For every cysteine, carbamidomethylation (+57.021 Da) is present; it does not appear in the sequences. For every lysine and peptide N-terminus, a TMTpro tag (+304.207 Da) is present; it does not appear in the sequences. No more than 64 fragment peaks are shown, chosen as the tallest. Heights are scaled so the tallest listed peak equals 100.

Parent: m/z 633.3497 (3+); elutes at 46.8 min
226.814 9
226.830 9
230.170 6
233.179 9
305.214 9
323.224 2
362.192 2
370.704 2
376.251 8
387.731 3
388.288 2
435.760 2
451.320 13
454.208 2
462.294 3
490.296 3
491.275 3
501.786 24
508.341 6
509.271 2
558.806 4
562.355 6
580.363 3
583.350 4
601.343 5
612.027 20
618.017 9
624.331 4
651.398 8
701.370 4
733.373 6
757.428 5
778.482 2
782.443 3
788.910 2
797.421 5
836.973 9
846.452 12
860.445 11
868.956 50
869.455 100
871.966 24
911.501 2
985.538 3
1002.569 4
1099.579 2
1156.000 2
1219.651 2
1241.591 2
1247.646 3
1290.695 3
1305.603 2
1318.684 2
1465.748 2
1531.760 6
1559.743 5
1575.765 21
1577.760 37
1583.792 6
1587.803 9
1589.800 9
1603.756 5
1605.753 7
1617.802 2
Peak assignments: 451.320 y1 | 580.363 y2 | 651.398 y3 | 782.443 y4 | 376.251 b1 | 490.296 b2 | 387.731 b4++ | 1002.569 b6 | 501.786 b6++ | 558.806 b7++ | 1247.646 b8 | 624.331 b8++ | 1318.684 b9 | 562.355 y2-H2O | 757.428 b4-NH3 | 435.760 b5-NH3++ | 985.538 b6-NH3 | 1099.579 b7-NH3 | 1219.651 a8 | 1290.695 a9 | 305.214 tag ion
Candidate sequences:
1. ANQRLDNMAT(fo)K (probable)
PTMs: formylation on T10
Elemental formula: C67[13C]14H138N20[15N]4O25S
Monoisotopic mass: 1897.0337 Da
Error: -3.4 ppm
Matched intensity: 21%
Bond coverage: 8 of 10
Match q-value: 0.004
Order not fixed by the main ion series: Q3-R4, L5-D6

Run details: Proteins were subjected to digestion with trypsin. Acquired on Orbitrap Fusion Lumos.